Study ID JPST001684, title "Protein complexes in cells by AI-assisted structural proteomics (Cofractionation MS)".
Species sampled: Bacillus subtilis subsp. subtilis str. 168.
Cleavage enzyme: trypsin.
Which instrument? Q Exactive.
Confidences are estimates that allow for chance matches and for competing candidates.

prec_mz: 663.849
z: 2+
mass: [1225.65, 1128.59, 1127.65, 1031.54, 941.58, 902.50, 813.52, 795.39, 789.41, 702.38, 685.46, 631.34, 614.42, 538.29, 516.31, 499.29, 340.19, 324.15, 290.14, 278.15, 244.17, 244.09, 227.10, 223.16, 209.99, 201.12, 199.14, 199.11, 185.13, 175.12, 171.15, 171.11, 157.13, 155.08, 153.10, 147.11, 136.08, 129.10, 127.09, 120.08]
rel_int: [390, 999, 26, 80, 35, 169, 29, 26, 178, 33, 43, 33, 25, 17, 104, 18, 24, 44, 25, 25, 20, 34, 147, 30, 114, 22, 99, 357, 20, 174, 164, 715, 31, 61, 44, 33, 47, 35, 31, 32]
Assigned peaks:
ion	m/z
y1 +R	175.12
y2 +D	290.14
y4 +II	516.31
y5 +D	631.34
y6 +A	702.38
y7 +S	789.41
y8 +L	902.50
y9 +E	1031.54
y10 +P	1128.59
y11 +P	1225.65
b2 +TP	199.11
b5 +PEL	538.29
y4-NH3	499.29
b3-H2O	278.15
a2	171.11
internal LS	201.12
internal PE	227.10
internal PPE	324.15
internal PEL	340.19
Proposed peptide: TPPELSADIIDR - 0.99
Order not fixed by the main ion series: none